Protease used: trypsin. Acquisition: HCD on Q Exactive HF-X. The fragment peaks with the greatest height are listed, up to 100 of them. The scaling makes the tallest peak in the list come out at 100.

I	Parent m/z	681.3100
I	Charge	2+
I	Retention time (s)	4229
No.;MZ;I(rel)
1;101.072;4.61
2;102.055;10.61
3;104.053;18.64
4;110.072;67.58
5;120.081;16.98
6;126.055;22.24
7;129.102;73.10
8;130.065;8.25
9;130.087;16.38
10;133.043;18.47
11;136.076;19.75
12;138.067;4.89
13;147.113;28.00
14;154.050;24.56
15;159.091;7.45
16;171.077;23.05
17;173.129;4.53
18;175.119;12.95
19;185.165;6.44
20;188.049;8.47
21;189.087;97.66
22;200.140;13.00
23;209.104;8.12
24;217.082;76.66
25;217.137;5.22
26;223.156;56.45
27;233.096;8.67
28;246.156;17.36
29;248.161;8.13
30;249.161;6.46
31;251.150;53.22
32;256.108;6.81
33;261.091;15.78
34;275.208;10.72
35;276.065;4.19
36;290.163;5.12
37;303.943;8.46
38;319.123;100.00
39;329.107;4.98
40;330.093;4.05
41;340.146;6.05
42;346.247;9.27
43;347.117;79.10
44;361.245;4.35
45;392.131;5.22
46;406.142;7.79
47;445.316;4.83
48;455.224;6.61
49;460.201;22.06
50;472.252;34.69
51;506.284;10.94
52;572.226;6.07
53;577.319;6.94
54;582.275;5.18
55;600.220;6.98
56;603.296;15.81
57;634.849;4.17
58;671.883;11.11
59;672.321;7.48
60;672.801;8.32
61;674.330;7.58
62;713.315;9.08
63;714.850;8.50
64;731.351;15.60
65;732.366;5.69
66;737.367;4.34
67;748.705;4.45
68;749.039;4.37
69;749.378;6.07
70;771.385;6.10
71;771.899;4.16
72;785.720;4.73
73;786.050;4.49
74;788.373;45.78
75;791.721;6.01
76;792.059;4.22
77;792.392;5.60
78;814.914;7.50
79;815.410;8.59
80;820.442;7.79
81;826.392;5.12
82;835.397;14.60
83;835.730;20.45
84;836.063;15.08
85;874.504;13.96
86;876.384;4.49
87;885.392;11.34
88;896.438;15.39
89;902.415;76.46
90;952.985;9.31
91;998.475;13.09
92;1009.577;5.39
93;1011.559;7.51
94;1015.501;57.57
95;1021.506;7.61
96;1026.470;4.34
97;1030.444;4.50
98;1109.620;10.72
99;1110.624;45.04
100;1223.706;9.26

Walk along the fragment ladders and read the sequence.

The precursor ion (m/z 681.3100, charge 2+) has a neutral mass of 1360.605 Da.

Beginning at water plus a proton (19.018), read the y ions from the C-terminus:
y1 175.119: +156.101 = R
y2 246.156: +71.037 = A
y4 472.252: +226.096 = a gap that fits E + P (order open)
y5 603.296: +131.044 = M
y6 674.330: +71.034 = A
y7 731.351: +57.021 = G
y8 788.373: +57.022 = G
y9 902.415: +114.042 = N
y10 1015.501: +113.086 = L/I
From the last y ion to the whole peptide (MH+): 346.11 = a gap that fits C(+57.02) + W (order open)

b series, read from the N-terminus, beginning at a proton (1.007):
b2 347.117: +346.110 = a gap that fits C(+57.02) + W (order open)
b3 460.201: +113.084 = L/I

From these steps alone: (346.110 Da)LNGGAM(226.096 Da)AR. Leu and Ile weigh the same, so both are written L.

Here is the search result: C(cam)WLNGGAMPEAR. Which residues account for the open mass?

C(cam)W weighs 346.110, for the gap of 346.110.
PE weighs 226.095, for the gap of 226.096.
Peptide mass: 1360.602 Da (calculated).

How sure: 0.99
Annotation:
319.123: a2
347.117: b2
902.415: y9
1015.501: y10
788.373: y8
472.252: y4
460.201: b3
104.053: M immonium
133.043: a1
246.156: y2
603.296: y5
731.351: y7
998.475: y10-NH3
175.119: y1
885.392: y9-NH3
102.055: E immonium
672.801: prec-NH3^2+
674.330: y6
159.091: W immonium
455.224: y4-NH3
329.107: b2-H2O
Probably co-isolated: SEMEMAHLYSLC(cam)DAAHAQTEVAKK, 4+, precursor 680.82. Ions: y1 147.113, b2 217.082, y2 275.208, y3 346.247, y4 445.316, y8 874.504, y9 1011.559